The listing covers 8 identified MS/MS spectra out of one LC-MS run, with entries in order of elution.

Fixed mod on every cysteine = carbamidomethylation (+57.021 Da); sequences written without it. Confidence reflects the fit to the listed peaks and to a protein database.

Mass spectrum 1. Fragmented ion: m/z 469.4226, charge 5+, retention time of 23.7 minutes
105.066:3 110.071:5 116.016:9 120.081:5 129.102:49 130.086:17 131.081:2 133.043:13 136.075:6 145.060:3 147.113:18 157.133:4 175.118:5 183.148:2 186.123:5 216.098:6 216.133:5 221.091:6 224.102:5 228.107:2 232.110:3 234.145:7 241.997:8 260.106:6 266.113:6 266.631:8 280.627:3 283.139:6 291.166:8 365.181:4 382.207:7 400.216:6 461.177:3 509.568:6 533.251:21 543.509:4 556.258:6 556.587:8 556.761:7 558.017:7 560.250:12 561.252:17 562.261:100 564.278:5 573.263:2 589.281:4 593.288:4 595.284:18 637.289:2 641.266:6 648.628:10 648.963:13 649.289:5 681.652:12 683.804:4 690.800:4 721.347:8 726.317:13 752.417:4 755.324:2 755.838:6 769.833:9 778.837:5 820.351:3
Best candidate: DGKVCVSAERENRYDCLGSK
Certainty: confident
Modifications: only the fixed ones; Matched intensity: 64%; Protein: Outer dense fiber protein 1 (ODF1, Q14990); Residues: 145-164; Measured neutral mass: 2342.077 Da
Peak identities: y1 = 147.11, y2 = 234.15, y3 = 291.17, y5 = 564.28, y9++ = 556.76, y12+++ = 509.57, y13+++ = 533.25, y14+++ = 562.26, y15+++ = 595.28, y16+++ = 648.63, y17+++ = 681.65, b4 = 400.22, b5 = 560.25, b5++ = 280.63, y1-H2O = 129.10, y1-NH3 = 130.09, y2-H2O = 216.13, b3-H2O = 283.14, b4-H2O = 382.21, a2 = 145.06, internal-GK = 186.12, internal-VC-CO = 232.11, internal-VC = 260.11, imm C(cam) = 133.04, imm Y = 136.08, y16+++ isotope = 648.96

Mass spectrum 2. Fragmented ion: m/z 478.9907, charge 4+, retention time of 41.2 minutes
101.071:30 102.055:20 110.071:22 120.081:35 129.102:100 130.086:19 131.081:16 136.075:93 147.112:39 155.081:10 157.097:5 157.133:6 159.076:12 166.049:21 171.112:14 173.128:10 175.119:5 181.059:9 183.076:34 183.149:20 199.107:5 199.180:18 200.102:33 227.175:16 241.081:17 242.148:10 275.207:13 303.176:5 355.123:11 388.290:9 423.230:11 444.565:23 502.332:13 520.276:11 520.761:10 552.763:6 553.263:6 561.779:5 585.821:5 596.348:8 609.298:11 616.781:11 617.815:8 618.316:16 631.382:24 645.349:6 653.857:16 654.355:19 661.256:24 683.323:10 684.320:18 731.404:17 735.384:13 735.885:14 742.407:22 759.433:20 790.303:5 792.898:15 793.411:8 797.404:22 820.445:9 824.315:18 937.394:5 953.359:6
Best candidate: AQEDYDRYIQENLKK
Certainty: confident
Modifications: none; Matched intensity: 49%; Protein: Enkurin (ENKUR, Q8TC29); Residues: 168-182; Measured neutral mass: 1911.934 Da
Peak identities: y1 = 147.11, y2 = 275.21, y3 = 388.29, y4 = 502.33, y6 = 759.43, y9++ = 596.35, y10++ = 653.86, y11++ = 735.38, y12++ = 792.90, b2 = 200.10, y1-H2O = 129.10, y1-NH3 = 130.09, y6-NH3 = 742.41, y10-NH3++ = 645.35, b2-NH3 = 183.08, imm Q = 101.07, imm E = 102.06, imm Y = 136.08, y10++ isotope = 654.36, y11++ isotope = 735.89

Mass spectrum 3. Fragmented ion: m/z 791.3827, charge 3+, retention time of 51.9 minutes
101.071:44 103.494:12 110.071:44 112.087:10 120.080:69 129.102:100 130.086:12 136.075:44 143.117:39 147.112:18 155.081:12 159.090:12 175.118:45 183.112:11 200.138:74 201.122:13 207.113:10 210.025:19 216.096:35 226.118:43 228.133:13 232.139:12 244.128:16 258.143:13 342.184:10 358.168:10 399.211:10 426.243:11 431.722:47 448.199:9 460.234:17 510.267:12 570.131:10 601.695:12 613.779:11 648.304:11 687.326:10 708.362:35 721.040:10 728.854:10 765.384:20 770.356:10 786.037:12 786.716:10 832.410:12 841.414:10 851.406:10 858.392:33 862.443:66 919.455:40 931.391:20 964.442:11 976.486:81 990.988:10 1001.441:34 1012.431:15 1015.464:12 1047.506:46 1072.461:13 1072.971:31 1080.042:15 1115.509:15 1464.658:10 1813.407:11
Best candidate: DKNWFYKEDVAGGPGPTTYAR
Certainty: confident
Modifications: none; Matched intensity: 47%; Protein: Protein CIMAP1C (CIMAP1C, Q8IXM7); Residues: 186-206; Measured neutral mass: 2371.126 Da
Peak identities: y1 = 175.12, y4 = 510.27, y6 = 708.36, y7 = 765.38, y8 = 862.44, y8++ = 431.72, y9 = 919.46, y9++ = 460.23, y10 = 976.49, y11 = 1047.51, y16++ = 841.41, b2 = 244.13, b3 = 358.17, b9++ = 613.78, y14-NH3++ = 687.33, y16-H2O++ = 832.41, b2-H2O = 226.12, internal-GP = 155.08, internal-VAG = 228.13, internal-KE = 258.14, internal-NWF = 448.20, imm R-NH3 = 112.09, imm F = 120.08, imm Y = 136.08, imm W = 159.09

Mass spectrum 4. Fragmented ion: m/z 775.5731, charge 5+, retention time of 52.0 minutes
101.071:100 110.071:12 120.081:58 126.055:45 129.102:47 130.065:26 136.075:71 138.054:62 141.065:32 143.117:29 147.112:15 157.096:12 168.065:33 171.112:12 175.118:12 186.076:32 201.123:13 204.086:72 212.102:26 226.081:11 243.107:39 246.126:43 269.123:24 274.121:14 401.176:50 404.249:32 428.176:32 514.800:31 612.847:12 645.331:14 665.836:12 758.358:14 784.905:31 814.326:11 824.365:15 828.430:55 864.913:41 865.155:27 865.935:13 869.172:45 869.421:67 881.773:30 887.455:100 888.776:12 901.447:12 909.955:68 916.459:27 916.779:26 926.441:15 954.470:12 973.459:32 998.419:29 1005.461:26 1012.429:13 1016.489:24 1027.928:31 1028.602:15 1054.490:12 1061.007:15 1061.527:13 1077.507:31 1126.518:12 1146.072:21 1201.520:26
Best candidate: GTQNPSQDQGNSPSGKGISSQYSNTEERLWVHGLSK
Certainty: probable
Modifications: none; Matched intensity: 41%; Protein: Semenogelin-1 (SEMG1, P04279); Residues: 138-173; Measured neutral mass: 3872.829 Da
Peak identities: y1 = 147.11, y4 = 404.25, y10++ = 612.85, y13++ = 784.91, y14++ = 828.43, y15++ = 909.96, y18++ = 1061.01, y20++ = 1146.07, y24+++ = 887.46, y25+++ = 916.46, y26+++ = 954.47, b4 = 401.18, y1-H2O = 129.10, y15-NH3++ = 901.45, b2-H2O = 141.07, b3-H2O = 269.12, b24-H2O++ = 1201.52, internal-PSQD = 428.18, imm Q = 101.07, imm H = 110.07, imm Y = 136.08

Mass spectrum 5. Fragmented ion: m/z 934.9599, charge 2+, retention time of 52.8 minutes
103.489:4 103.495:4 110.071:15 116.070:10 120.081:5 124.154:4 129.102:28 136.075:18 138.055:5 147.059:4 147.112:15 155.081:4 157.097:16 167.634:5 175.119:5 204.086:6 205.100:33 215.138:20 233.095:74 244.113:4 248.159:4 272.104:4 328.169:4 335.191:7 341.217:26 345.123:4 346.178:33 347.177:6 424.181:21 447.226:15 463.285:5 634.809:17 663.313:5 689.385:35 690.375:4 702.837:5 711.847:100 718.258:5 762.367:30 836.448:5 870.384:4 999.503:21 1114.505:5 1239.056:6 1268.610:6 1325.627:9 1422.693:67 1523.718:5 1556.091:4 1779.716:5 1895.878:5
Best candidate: TMLTPGPGDYFPEKSTK
Certainty: confident
Modifications: none; Matched intensity: 79%; Protein: Ciliary microtubule associated protein 1A (CIMAP1A, Q96PU9); Residues: 97-113; Measured neutral mass: 1867.905 Da
Peak identities: y1 = 147.11, y2 = 248.16, y3 = 335.19, y4 = 463.29, y6 = 689.39, y7 = 836.45, y8 = 999.50, y11 = 1268.61, y11++ = 634.81, y12 = 1325.63, y12++ = 663.31, y13 = 1422.69, y13++ = 711.85, y14 = 1523.72, y14++ = 762.37, b2 = 233.10, b3 = 346.18, b4 = 447.23, y1-H2O = 129.10, y13-H2O++ = 702.84, b3-H2O = 328.17, a2 = 205.10, internal-PG = 155.08, internal-LT = 215.14, internal-PGPGD = 424.18, imm F = 120.08, imm Y = 136.08

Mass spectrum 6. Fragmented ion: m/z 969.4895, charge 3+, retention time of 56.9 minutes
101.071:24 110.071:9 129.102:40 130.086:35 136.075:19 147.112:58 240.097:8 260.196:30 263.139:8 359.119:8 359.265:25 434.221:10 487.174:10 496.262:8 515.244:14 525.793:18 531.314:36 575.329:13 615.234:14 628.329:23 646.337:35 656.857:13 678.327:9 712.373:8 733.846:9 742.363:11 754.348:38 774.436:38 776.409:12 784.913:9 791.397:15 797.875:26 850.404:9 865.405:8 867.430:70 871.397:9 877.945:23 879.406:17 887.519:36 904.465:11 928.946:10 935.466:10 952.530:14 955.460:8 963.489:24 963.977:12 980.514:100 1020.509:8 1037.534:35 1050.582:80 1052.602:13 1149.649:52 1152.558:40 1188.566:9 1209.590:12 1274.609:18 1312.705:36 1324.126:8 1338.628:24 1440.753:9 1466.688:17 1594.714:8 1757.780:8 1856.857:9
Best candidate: NPQREEIIGN(+0.98)GEQQYVYLKDGDVIK
Certainty: confident
Modifications: deamidation on N10; Matched intensity: 90%; Protein: Endoribonuclease LACTB2 (LACTB2, Q53H82); Residues: 107-131; Measured neutral mass: 2905.447 Da
Peak identities: y1 = 147.11, y2 = 260.20, y3 = 359.27, y5 = 531.31, y6 = 646.34, y7 = 774.44, y8 = 887.52, y9 = 1050.58, y9++ = 525.79, y10 = 1149.65, y10++ = 575.33, y11 = 1312.71, y11++ = 656.86, y12 = 1440.75, y13++ = 784.91, y15++ = 877.95, y16++ = 935.47, y17++ = 963.98, y18++ = 1020.51, b4 = 496.26, b6 = 754.35, b7 = 867.43, b7++ = 434.22, b8 = 980.51, b9 = 1037.53, b10 = 1152.56, b11 = 1209.59, b12 = 1338.63, b13 = 1466.69, b13++ = 733.85, b14 = 1594.71, b14++ = 797.88, b15 = 1757.78, b15++ = 879.41, b16 = 1856.86, b16++ = 928.95, b20++ = 1188.57, b22++ = 1274.61, b23++ = 1324.13, y1-H2O = 129.10, y1-NH3 = 130.09, y6-H2O = 628.33, y12-NH3++ = 712.37, y13-NH3++ = 776.41, y17-NH3++ = 955.46, b7-NH3 = 850.40, parent-H2O+++ = 963.49, internal-YV = 263.14, internal-GN(+0.98)GE = 359.12, imm Q = 101.07, imm Y = 136.08

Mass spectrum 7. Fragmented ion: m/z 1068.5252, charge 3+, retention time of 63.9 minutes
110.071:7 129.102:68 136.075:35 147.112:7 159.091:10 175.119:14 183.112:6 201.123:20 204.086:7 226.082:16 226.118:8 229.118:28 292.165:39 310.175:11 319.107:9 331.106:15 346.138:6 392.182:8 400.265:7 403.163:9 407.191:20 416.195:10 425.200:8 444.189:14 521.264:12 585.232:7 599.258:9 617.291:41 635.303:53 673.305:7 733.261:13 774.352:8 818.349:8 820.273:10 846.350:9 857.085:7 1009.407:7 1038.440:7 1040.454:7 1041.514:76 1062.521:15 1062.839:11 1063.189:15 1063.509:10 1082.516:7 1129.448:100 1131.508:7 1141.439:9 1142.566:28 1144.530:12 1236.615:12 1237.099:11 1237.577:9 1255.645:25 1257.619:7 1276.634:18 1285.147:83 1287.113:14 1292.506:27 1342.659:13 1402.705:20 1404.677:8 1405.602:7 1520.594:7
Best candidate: EVYKDPPLCAWEANKFLTPGLTHTMER
Certainty: probable
Modifications: only the fixed ones; Matched intensity: 54%; Protein: Sperm microtubule inner protein 6 (SPMIP6, Q8NCR6); Residues: 27-53; Measured neutral mass: 3202.554 Da
Peak identities: y1 = 175.12, y5 = 673.31, y6 = 774.35, y9 = 1041.51, y9++ = 521.26, y10 = 1142.57, y11 = 1255.65, y12 = 1402.71, y21++ = 1236.62, y22++ = 1285.15, y23++ = 1342.66, b2 = 229.12, b3 = 392.18, b5 = 635.30, y22-NH3++ = 1276.63, b5-H2O = 617.29, b22-NH3++ = 1257.62, a2 = 201.12, parent-H2O+++ = 1062.52, parent-NH3+++ = 1062.84, internal-YK = 292.17, internal-YKD = 407.19, imm H = 110.07, imm Y = 136.08, imm W = 159.09

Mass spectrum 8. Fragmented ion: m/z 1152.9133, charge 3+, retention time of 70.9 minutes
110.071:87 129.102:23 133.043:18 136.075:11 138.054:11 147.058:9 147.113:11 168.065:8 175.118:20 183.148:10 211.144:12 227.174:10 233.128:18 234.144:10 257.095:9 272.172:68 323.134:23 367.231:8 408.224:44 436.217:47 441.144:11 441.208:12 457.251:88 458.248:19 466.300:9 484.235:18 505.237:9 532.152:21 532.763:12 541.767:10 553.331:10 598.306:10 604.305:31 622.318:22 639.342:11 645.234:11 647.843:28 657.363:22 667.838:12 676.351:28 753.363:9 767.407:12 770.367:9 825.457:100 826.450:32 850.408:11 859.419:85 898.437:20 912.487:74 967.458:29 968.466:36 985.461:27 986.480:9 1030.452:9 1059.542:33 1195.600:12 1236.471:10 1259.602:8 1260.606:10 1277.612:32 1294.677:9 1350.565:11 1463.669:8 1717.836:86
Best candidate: QPNISVMQSPLVGVTSTPGTGQSMFSPASIGQPR
Certainty: probable
Modifications: none; Matched intensity: 61%; Protein: Nucleoporin NUP35 (NUP35, Q8NFH5); Residues: 113-146; Measured neutral mass: 3455.718 Da
Peak identities: y1 = 175.12, y2 = 272.17, y4 = 457.25, y6 = 657.36, y8 = 825.46, y9 = 912.49, y10 = 1059.54, y12 = 1277.61, y17 = 1717.84, y17++ = 859.42, b6 = 639.34, b8 = 898.44, b9 = 985.46, b11 = 1195.60, b12 = 1294.68, y12-H2O = 1259.60, y12-NH3 = 1260.61, y17-H2O++ = 850.41, b3-NH3 = 323.13, b4-NH3 = 436.22, b6-NH3 = 622.32, b7-NH3 = 753.36, b9-H2O = 967.46, b9-NH3 = 968.47, internal-PL-CO = 183.15, internal-PL = 211.14, internal-PLVG = 367.23, internal-PGTGQ = 441.21, internal-PLVGV = 466.30

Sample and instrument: organism=Homo sapiens. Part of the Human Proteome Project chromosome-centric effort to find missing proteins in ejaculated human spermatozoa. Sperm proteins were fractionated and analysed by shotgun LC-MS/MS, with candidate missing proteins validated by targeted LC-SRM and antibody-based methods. The sample: material: ejaculated spermatozoa. The proteins underwent trypsin digestion. Fragment ions were generated by HCD.